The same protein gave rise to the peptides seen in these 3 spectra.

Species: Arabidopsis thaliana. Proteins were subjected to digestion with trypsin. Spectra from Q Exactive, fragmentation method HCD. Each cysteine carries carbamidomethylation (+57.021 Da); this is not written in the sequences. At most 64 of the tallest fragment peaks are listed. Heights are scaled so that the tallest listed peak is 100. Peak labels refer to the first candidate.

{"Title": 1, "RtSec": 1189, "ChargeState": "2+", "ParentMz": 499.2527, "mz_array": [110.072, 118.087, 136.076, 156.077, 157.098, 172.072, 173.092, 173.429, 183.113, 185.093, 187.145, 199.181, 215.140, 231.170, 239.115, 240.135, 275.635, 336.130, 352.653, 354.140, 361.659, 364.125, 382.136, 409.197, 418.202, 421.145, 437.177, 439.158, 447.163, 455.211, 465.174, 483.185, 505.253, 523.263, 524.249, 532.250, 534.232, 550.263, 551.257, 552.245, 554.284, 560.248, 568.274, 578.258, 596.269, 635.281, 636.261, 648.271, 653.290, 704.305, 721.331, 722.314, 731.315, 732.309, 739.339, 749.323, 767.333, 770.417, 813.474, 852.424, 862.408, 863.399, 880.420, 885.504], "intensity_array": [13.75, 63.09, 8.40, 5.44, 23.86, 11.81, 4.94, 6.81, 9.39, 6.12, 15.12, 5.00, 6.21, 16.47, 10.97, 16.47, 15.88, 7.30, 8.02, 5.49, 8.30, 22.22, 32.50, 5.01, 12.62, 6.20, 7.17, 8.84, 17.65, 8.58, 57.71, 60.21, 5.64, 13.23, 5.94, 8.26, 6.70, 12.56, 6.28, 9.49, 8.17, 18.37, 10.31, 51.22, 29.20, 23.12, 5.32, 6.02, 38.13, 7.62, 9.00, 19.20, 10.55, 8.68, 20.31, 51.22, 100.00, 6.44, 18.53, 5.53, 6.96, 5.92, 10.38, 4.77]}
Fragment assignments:
mz,ion
118.09,y1
231.17,y2
382.14,b3
483.19,b4
596.27,b5
653.29,b6
767.33,b7
880.42,b8
364.13,b3-H2O
465.17,b4-H2O
578.26,b5-H2O
635.28,b6-H2O
749.32,b7-H2O
862.41,b8-H2O
863.40,b8-NH3
354.14,a3
568.27,a5
739.34,a7
852.42,a8
172.07,int(GN)
187.15,int(TI-CO)
215.14,int(TI)
239.12,int(HT)
110.07,imm H
Assignment: EDHTIGNIV [high, 99%]

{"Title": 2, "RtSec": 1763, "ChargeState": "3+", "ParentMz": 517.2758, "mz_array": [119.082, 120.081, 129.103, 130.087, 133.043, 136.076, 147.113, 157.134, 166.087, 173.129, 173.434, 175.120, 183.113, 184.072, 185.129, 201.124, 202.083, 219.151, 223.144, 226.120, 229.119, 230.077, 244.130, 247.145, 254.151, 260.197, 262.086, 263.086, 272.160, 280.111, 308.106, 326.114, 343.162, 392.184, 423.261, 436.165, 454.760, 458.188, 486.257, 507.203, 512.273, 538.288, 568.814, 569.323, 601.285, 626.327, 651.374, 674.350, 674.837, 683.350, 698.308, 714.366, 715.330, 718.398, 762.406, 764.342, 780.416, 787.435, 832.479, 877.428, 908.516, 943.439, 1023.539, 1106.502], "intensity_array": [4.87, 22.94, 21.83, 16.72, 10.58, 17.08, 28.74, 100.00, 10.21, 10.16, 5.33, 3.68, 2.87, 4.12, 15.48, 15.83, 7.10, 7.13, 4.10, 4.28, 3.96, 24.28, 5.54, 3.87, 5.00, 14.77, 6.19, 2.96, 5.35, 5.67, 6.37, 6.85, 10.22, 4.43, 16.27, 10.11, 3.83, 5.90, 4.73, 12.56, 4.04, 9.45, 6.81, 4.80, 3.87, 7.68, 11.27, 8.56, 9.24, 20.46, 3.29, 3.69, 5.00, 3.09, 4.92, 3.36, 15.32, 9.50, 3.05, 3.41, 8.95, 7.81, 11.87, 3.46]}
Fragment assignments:
mz,ion
147.11,y1
260.20,y2
423.26,y3
538.29,y4
651.37,y5
780.42,y6
908.52,y7
454.76,y7 2+
1023.54,y8
512.27,y8 2+
568.81,y9 2+
626.33,y10 2+
683.35,y11 2+
185.13,b2
129.10,y1-H2O
130.09,y1-NH3
762.41,y6-H2O
674.35,y11-H2O 2+
674.84,y11-NH3 2+
157.13,a2
201.12,int(DL-CO)
202.08,int(ND-CO)
229.12,int(DL)
230.08,int(ND)
244.13,int(DK)
343.16,int(IND)
392.18,int(LDY)
458.19,int(NDLD)
486.26,int(LDKE)
136.08,imm Y
Assignment: AINDLDKELDYLK [high, 99%]

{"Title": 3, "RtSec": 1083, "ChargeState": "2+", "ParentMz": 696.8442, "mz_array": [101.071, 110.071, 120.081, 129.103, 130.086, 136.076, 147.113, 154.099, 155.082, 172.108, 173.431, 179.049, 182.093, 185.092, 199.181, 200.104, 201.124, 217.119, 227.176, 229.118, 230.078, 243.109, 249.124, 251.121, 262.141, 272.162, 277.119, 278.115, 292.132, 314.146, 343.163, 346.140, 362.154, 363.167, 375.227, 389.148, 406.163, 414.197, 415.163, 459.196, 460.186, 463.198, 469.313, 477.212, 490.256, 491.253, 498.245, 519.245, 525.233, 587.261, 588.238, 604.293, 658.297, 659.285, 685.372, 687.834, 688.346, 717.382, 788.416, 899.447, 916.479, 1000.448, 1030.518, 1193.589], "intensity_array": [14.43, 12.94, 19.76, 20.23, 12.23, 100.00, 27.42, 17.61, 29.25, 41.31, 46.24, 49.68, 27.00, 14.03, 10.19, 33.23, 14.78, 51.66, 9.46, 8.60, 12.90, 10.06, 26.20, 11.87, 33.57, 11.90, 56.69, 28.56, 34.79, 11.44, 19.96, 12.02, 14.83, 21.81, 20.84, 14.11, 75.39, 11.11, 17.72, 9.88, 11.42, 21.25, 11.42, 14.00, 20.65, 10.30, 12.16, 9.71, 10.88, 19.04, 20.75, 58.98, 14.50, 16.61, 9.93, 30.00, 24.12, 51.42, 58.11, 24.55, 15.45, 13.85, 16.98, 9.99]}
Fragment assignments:
mz,ion
147.11,y1
262.14,y2
375.23,y3
490.26,y4
604.29,y5
717.38,y6
788.42,y7
916.48,y8
1030.52,y9
1193.59,y10
200.10,b2
363.17,b3
477.21,b4
129.10,y1-H2O
130.09,y1-NH3
899.45,y8-NH3
182.09,b2-H2O
346.14,b3-NH3
459.20,b4-H2O
460.19,b4-NH3
587.26,b5-H2O
588.24,b5-NH3
658.30,b6-H2O
659.29,b6-NH3
1000.45,b9-H2O
101.07,a1
172.11,a2
687.83,prec-H2O 2+
201.12,int(DL-CO)
229.12,int(DL)
230.08,int(ND)
243.11,int(NQ)
278.12,int(YN)
314.15,int(NQA)
343.16,int(IND)
414.20,int(AIND)
136.08,imm Y
Assignment: QAYNQAINDLDK [high, 99%]

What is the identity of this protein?
DNA-directed RNA polymerases II, IV and V subunit 11 (NRPB11, Q38859).

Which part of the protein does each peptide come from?
EDHTIGNIV (38-46), QAYNQAINDLDK (85-96), AINDLDKELDYLK (90-102).

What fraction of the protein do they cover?
The coverage comes to 27 of 116 residues, or 23%.